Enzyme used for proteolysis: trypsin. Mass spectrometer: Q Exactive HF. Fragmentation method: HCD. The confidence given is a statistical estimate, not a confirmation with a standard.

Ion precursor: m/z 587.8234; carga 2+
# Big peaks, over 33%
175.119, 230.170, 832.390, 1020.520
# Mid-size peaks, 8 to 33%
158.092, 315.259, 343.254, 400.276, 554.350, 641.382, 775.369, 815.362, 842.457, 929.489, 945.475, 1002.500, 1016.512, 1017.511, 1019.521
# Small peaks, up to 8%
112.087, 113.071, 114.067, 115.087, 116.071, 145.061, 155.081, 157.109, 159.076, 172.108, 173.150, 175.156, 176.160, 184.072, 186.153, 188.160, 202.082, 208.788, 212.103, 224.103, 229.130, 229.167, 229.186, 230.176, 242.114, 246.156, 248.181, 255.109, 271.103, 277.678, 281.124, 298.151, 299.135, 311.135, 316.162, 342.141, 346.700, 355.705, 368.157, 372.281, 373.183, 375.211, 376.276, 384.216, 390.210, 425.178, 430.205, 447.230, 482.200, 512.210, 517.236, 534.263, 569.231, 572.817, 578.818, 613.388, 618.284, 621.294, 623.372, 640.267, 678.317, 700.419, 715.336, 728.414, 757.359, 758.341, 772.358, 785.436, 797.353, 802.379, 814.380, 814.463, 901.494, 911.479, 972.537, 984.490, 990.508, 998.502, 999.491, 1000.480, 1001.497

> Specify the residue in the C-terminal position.
The residue is arginine (R).

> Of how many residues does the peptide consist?
Residues: 11.

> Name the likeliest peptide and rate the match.
(+229.16)-LGPGSSGGSAR [99%]

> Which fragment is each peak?
112.087 imm. R-17; 145.061 GS internal; 155.081 GP internal; 157.109 y1-18; 158.092 y1-17; 159.076 SA internal; 175.119 y1; 184.072 SGG-18 internal; 202.082 SGG internal; 212.103 GPG internal; 224.103 PGS-18 internal; 229.130 y2-17; 230.170 intact tag; 242.114 PGS internal; 246.156 y2; 299.135 GPGS internal; 315.259 a1; 316.162 y3-17; 343.254 b1; 372.281 a2; 373.183 y4-17; 390.210 y4; 400.276 b2; 430.205 y5-17; 447.230 y5; 517.236 y6-17; 534.263 y6; 554.350 b4; 578.818 p-18^2; 613.388 a5; 621.294 y7; 623.372 b5-18; 641.382 b5; 678.317 y8; 700.419 a6; 728.414 b6; 757.359 y9-18; 758.341 y9-17; 775.369 y9; 785.436 b7; 814.380 y10-18; 814.463 a8; 815.362 y10-17; 832.390 y10; 842.457 b8; 901.494 a9; 911.479 b9-18; 929.489 b9

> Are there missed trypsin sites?
No.

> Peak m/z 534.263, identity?
The ion y6 accounts for m/z 534.263: the last 6 residues (SGGSAR), charge 1+.

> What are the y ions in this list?
y1, y2, y4, y5, y6, y7, y8, y9 and y10.